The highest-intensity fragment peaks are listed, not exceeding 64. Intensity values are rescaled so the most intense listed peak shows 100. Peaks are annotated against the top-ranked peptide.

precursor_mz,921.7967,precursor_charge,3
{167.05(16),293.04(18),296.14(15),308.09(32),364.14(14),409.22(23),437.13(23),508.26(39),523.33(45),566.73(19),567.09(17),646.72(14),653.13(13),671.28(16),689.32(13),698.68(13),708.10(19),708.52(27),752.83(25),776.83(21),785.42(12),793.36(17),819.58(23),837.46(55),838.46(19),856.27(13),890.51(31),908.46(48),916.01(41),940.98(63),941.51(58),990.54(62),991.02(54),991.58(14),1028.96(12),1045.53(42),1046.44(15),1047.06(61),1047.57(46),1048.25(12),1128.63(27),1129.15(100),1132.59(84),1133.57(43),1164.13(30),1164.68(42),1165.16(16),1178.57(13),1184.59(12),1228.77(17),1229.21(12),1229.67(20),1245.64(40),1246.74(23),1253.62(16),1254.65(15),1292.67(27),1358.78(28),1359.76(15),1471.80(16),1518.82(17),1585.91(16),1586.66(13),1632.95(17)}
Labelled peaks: 409.22 y3 +AYR; 708.52 y6 +AVE; 837.46 y7 +E; 908.46 y8 +A; 1045.53 y9 +H; 523.33 y9²⁺; 1132.59 y10 +S; 566.73 y10²⁺; 1245.64 y11 +I; 1358.78 y12 +L; 1471.80 y13 +L; 1585.91 y14 +N; 793.36 y14²⁺; 890.51 y15²⁺ +H[Carbamidomethyl]; 940.98 y16²⁺ +T; 990.54 y17²⁺ +V; 1047.06 y18²⁺ +L; 698.68 y18³⁺; 1128.63 y19²⁺ +Y; 752.83 y19³⁺; 1164.13 y20²⁺ +A; 776.83 y20³⁺; 1228.77 y21²⁺ +E; 308.09 b3 +SGY; 437.13 b4 +E; 508.26 b5 +A; 671.28 b6 +Y; 1178.57 b10; 1292.67 b11 +N; 1518.82 b13 +LL; 1028.96 b18²⁺; 819.58 y21³⁺ or y7-H2O; 916.01 precursor-H2O³⁺; 838.46 y7+i; 1046.44 y9+i; 1133.57 y10+i; 1246.74 y11+i; 1359.76 y12+i
Best match: SGYEAYLVTH[Carbamidomethyl]NLLISHAEAVEAYR
Estimated confidence: fair, 75%
Other candidates: none of these - speculative, 25%
Precursor neutral mass: 2762.368 Da

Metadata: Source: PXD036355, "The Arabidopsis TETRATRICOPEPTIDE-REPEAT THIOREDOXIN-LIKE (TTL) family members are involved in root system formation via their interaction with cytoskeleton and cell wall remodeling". Sampled organism(s): Arabidopsis thaliana. Experimental condition: material: seedlings (2-week-old); extract: anti-GFP immunoprecipitate. Proteolytic enzyme: trypsin. The peptides were measured on Orbitrap Fusion. Fragments were measured at unit resolution, so match them within 0.5 m/z.